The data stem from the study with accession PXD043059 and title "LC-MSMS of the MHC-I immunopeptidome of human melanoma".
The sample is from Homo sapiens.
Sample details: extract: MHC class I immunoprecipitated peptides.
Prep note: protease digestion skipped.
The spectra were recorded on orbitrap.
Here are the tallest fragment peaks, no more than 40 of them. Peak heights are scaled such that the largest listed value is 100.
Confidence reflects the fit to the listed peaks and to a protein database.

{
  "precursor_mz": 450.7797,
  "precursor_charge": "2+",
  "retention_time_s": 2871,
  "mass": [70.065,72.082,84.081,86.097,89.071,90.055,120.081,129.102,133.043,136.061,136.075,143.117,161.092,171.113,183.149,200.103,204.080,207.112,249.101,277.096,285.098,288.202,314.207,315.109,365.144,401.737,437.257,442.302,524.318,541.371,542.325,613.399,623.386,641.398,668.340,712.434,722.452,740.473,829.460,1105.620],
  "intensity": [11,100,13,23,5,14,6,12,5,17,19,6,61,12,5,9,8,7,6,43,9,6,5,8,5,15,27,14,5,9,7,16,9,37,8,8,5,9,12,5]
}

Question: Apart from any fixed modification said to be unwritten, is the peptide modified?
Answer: No, there is none to report.

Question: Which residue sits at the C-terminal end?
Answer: Alanine, A.

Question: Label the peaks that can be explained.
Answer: 90.055 = y1 +A | 161.092 = y2 +A | 200.103 = b2 +AQ | 542.325 = b5 +KTI | 641.398 = b6 +V | 740.473 = b7 +V | 524.318 = b5-H2O | 623.386 = b6-H2O | 722.452 = b7-H2O | 613.399 = a6 | 143.117 = internal-VA-CO | 171.113 = internal-VA | 314.207 = internal-TIV | 442.302 = internal-KTIV | 72.082 = V immonium | 84.081 = K-NH3 immonium | 86.097 = L/I immonium

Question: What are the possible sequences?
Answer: AQKTIVVAA
Confidence: 99%

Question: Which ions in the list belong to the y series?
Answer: y1 and y2.

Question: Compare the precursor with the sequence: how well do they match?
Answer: Theoretical m/z 450.7793; mass error +0.9 ppm.

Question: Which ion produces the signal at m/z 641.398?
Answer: That peak, m/z 641.398, is b6: the first 6 residues (AQKTIV), charge 1+.